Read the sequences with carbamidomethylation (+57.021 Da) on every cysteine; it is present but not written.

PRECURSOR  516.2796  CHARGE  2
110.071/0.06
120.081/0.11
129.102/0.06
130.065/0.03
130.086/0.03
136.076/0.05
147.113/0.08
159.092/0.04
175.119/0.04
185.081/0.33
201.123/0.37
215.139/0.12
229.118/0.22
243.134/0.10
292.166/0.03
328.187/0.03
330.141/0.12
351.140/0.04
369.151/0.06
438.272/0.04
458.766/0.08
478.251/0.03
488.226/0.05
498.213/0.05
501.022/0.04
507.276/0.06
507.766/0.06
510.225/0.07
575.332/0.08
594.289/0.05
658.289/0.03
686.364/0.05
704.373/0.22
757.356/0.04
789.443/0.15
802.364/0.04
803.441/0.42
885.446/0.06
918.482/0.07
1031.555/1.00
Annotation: {"147.113": "y1 +K", "438.272": "y3 +YK", "575.332": "y4 +H", "704.373": "y5 +E", "803.441": "y6 +V", "458.766": "y7(2+) +L", "229.118": "b2 +DL", "328.187": "b3 +V", "594.289": "b5 +EH", "757.356": "b6 +Y", "885.446": "b7 +K", "129.102": "y1-18", "130.086": "y1-17", "686.364": "y5-18", "201.123": "a2", "507.276": "p-18(2+)", "507.766": "p-17(2+)", "1031.555": "p", "292.166": "YK internal", "110.071": "H immonium", "136.076": "Y immonium"}
Putative peptide: DLVEHYKK
Assignment confidence: secure, 99%
Calculated monoisotopic mass: 1030.5447 Da; Mass error: -0.1 ppm; Explained intensity: 67%; Cleavages seen: 7 of 7; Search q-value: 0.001; Measured neutral mass: 1030.545 Da; Cleavage: one end was not made by the enzyme

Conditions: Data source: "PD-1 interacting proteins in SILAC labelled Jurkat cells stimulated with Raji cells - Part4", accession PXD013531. Sample: Homo sapiens. Jurkat-PD-1-OST cells mixed with SILAC heavy (Lys8/Arg10) Raji cells plus SEE, lysed in n-dodecyl-β-maltoside, Strep-Tactin affinity purification, trypsin digestion; Orbitrap Fusion Lumos HCD data-dependent acquisition. Conditions of this sample: strain: Jurkat T cells with heavy-labelled Raji B cells; material: PD-1-OST affinity-purified complexes from cell lysate; extract: Strep-Tactin affinity purification. Digestion: trypsin. MS/MS acquired on Orbitrap Fusion Lumos. Fragment m/z values are singly charged equivalents where a charge could be assigned, and as recorded otherwise.